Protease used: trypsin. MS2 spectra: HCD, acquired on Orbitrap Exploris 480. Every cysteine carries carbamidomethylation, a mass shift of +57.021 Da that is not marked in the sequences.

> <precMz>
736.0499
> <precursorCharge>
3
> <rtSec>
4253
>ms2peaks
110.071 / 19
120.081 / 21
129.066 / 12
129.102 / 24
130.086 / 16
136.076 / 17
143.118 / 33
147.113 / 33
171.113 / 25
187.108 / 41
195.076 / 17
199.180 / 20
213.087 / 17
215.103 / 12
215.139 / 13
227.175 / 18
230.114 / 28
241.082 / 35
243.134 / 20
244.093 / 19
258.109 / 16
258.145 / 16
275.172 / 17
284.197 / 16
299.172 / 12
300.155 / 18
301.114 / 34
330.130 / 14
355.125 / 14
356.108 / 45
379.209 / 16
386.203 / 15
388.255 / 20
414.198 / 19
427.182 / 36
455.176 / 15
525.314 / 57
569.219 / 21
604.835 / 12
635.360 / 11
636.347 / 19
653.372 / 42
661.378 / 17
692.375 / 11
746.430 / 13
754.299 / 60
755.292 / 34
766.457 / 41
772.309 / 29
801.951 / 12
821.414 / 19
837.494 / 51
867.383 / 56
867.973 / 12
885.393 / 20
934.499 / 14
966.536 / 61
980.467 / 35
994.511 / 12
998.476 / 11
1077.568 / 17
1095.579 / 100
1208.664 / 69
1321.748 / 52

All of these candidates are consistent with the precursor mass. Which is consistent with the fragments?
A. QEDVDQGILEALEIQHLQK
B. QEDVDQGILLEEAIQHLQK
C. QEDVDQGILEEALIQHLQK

B fits best. Ion matches (b and y): 16 for A, 19 for B and 16 for C.

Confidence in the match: very strong, 99%
Fragment assignments: imm. H at 110.07; y1-H2O at 129.10; y1-NH3 at 130.09; int(GI-CO) at 143.12; y1 at 147.11; int(GI) at 171.11; int(DV-CO) at 187.11; int(IL-CO) at 199.18; int(DV) at 215.10; int(LE-CO) at 215.14; int(IL) at 227.18; a2 at 230.11; b2-NH3 at 241.08; int(LE) at 243.13; int(DQ) at 244.09; b2 at 258.11; y2-NH3 at 258.15; y2 at 275.17; int(GIL) at 284.20; int(QGI) at 299.17; int(DQG) at 301.11; int(DVD) at 330.13; b3-H2O at 355.13; b3-NH3 at 356.11; int(IQH) at 379.21; y3 at 388.26; int(DQGI) at 414.20; b4-NH3 at 455.18; y4 at 525.31; b5-H2O at 569.22; y10^2 at 604.84; y5-NH3 at 636.35; y5 at 653.37; y11^2 at 661.38; y13^2 at 746.43; b7-H2O at 754.30; y6 at 766.46; b7 at 772.31; y14-NH3^2 at 801.95; y7 at 837.49; b8-H2O at 867.38; y15^2 at 867.97; b8 at 885.39; y8 at 966.54; b9-H2O at 980.47; b9 at 998.48; y9-H2O at 1077.57; y9 at 1095.58; y10 at 1208.66; y11 at 1321.75